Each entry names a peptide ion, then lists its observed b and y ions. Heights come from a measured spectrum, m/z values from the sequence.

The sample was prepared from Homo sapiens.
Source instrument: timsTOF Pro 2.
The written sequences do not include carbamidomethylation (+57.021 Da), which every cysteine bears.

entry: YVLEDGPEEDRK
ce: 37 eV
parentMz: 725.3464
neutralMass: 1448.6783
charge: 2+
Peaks
830.400; 999 [y7] | 376.223; 583 [b3]
547.283; 546 [y4] | 676.326; 489 [y5]
1074.470; 346 [y9] | 945.427; 316 [y8]
773.379; 279 [y6] | 505.266; 276 [b4]
774.367; 273 [b7] | 1187.554; 200 [y10]
418.241; 191 [y3] | 263.139; 182 [b2]
620.293; 79 [b5]

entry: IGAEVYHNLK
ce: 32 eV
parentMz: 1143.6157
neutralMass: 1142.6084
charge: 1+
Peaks
674.362; 999 [y5] | 773.430; 613 [y6]
770.383; 427 [b7] | 633.324; 402 [b6]
1030.532; 402 [y9] | 884.426; 160 [b8]

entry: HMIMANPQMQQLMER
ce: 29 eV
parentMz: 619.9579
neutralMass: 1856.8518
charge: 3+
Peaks
804.403; 999 [y6] | 527.735; 985 [b9²⁺]
584.268; 918 [b5] | 655.794; 842 [b11²⁺]
698.311; 719 [b6] | 712.336; 661 [b12²⁺]
548.286; 633 [y4] | 676.345; 576 [y5]
1063.502; 547 [y8] | 935.444; 476 [y7]
923.423; 447 [b8] | 435.202; 438 [y3]
777.856; 419 [b13²⁺] | 382.191; 395 [b3]
580.781; 357 [y9²⁺] | 1054.463; 224 [b9]

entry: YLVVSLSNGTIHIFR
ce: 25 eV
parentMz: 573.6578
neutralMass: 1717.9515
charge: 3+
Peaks
721.909; 999 [y13²⁺] | 672.375; 939 [y12²⁺]
622.841; 914 [y11²⁺] | 393.735; 721 [y6²⁺]
778.451; 721 [y14²⁺] | 522.783; 689 [y9²⁺]
376.223; 515 [b3] | 579.325; 493 [y10²⁺]
475.292; 452 [b4] | 786.462; 446 [y6]
435.271; 405 [y3] | 1044.558; 367 [y9]
277.155; 345 [b2] | 685.414; 329 [y5]
843.484; 329 [y7] | 957.526; 187 [y8]